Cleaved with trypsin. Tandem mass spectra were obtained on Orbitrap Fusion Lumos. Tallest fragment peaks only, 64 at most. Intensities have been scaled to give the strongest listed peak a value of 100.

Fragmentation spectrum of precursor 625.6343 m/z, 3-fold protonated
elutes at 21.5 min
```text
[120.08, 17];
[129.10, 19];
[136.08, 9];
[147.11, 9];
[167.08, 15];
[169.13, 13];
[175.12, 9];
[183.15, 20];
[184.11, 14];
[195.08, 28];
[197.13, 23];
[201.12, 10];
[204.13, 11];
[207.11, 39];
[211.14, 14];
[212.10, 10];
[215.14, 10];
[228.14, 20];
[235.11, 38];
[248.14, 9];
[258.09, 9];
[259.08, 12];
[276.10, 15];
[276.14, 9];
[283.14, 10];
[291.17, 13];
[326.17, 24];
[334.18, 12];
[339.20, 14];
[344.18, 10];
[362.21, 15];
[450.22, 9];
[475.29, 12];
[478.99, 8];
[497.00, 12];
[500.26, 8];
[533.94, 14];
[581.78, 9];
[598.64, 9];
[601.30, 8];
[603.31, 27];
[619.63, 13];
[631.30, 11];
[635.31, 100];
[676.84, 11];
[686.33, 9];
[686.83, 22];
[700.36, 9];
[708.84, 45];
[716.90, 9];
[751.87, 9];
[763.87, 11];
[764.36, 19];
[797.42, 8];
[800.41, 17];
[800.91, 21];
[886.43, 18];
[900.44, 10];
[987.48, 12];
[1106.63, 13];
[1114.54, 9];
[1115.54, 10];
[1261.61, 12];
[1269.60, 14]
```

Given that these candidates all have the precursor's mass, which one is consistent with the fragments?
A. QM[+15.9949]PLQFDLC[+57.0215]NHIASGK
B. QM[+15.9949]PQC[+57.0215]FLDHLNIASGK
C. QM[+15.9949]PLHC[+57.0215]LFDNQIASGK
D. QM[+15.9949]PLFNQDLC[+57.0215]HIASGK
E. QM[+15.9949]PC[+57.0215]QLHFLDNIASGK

QM[+15.9949]PLQFDLC[+57.0215]NHIASGK, labeled A. Compare the matched b and y ions: 13 for A, 8 for B, 8 for C, 8 for D and 8 for E.

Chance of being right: 0.99
Fragment matches:
147.11 → y1+
204.13 → y2+
291.17 → y3+
362.21 → y4+
475.29 → y5+
886.43 → y8+
500.26 → y9++
1114.54 → y10+
1261.61 → y11+
631.30 → y11++
751.87 → y13++
800.41 → y14++
533.94 → y14+++
276.10 → b2+
129.10 → y1-H2O+
686.33 → y12-H2O++
686.83 → y12-NH3++
212.10 → b2-CH4SO+
258.09 → b2-H2O+
259.08 → b2-NH3+
619.63 → p-H2O+++
339.20 → PLQ internal
601.30 → PLQFD internal
120.08 → imm F
800.91 → y14++ iso1
1115.54 → y10+ iso1